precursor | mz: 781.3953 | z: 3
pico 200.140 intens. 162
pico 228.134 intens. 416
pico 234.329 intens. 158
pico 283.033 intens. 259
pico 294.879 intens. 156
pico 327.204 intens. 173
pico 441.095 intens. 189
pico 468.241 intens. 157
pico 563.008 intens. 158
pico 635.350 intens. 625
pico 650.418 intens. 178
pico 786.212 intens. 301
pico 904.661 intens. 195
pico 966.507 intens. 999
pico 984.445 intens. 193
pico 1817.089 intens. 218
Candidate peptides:
- INVFHWHIVDDPSFPYLSR | tentative, 60%
Peak assignments: 200.140: a2; 228.134: b2; 327.204: b3; 635.350: y5; 966.507: y8

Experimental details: This sample is of Sparus aurata origin. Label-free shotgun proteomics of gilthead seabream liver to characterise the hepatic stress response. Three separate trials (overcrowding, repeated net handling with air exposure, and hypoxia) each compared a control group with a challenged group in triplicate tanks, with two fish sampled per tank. Protease: trypsin. Data acquired on Q Exactive.